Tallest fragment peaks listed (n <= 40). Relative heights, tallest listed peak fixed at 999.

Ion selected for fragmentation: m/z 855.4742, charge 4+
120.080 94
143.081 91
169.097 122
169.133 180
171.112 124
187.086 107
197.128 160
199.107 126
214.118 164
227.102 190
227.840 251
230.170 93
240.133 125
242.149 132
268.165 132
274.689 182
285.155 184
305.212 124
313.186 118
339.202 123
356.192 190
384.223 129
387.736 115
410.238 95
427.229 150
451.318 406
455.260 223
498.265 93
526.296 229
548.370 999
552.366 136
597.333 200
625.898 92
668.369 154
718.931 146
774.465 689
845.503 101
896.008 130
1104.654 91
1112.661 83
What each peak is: 451.318 [y1], 548.370 [y2], 274.689 [y2^2+], 774.465 [y4], 387.736 [y4^2+], 845.503 [y5], 1112.661 [y8], 171.112 [b2], 242.149 [b3], 313.186 [b4], 384.223 [b5], 455.260 [b6], 526.296 [b7], 597.333 [b8], 668.369 [b9], 143.081 [AA internal], 169.097 [PA internal], 169.133 [PV-CO internal], 197.128 [PV internal], 199.107 [TP internal], 214.118 [AAA internal], 227.102 [EP internal], 240.133 [PAA internal], 268.165 [PVA internal], 285.155 [AAAA internal], 339.202 [PVAA internal], 305.212 [intact tag]
Proposed sequence: AVAAAAAAAVTPAAIAAATTTLAQEEPVAAPEPK(tmtpro)
Probability: 90%
Not ruled out: nothing close
Monoisotopic mass: 3417.8680 Da | Mass error: -0.1 ppm | Intensity explained: 77% | Backbone bonds with an ion: 13 of 33 | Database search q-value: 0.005 | Organism: Homo sapiens | Stretches of unproven order: A1-V2, V10-E26, P27-A29, P31-E32

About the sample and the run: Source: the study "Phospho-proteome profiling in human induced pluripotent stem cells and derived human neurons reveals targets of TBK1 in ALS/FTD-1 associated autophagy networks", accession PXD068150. Derived from Homo sapiens. Experimental condition: method: TMTpro 18-plex, Orbitrap HCD MS2. Proteolysis was carried out with trypsin. Tandem mass spectra were obtained by HCD.